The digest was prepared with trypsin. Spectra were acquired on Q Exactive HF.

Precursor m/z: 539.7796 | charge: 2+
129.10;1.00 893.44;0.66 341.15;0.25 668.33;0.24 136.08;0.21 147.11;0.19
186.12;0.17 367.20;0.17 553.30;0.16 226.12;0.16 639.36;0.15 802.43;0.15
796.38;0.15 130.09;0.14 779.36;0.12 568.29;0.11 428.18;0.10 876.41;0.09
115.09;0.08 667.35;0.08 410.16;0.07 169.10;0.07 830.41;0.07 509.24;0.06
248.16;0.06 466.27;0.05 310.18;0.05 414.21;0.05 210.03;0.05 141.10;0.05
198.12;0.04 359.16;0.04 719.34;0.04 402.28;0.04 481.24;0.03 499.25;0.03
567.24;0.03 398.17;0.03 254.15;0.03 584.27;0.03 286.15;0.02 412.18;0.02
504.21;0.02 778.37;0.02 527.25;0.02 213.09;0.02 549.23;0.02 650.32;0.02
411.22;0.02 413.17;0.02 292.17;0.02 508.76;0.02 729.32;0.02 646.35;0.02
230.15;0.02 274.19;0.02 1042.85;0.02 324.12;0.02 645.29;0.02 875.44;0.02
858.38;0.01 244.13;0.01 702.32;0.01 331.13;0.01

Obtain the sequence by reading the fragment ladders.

The precursor ion at m/z 539.7796 carries charge 2+, so its neutral mass is 1077.545 Da.

y series, C-terminal end first, starting from the mass of water plus a proton (19.018):
y1 147.11: +128.09 = K
y2 310.18: +163.07 = Y
y3 367.20: +57.02 = G
y4 466.27: +99.07 = V
y5 553.30: +87.03 = S
y6 668.33: +115.03 = D
y7 796.38: +128.05 = Q
y8 893.44: +97.06 = P
Taking the last y ion from MH+ leaves 185.11 = possibly G + K

Reading, N- to C-terminus: [gap 185.11]PQDSVGYK (unresolved stretches are given as masses).

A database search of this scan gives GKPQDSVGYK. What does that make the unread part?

GK weighs 185.116, for the gap of 185.11.
The whole peptide comes to 1077.545 Da, against 1077.545 measured.

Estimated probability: 0.99
Annotation:
129.10 y1-H2O
130.09 y1-NH3
136.08 imm Y
147.11 y1
169.10 b2-NH3
186.12 b2
198.12 internal PQ-CO
226.12 internal PQ
244.13 internal SVG
292.17 y2-H2O
310.18 y2
331.13 internal QDS
341.15 internal PQD
359.16 internal DSVG
367.20 y3
428.18 internal PQDS
466.27 y4
509.24 b5-NH3
527.25 internal PQDSV
553.30 y5
584.27 internal PQDSVG
650.32 y6-H2O
668.33 y6
778.37 y7-H2O
779.36 y7-NH3
796.38 y7
876.41 y8-NH3
893.44 y8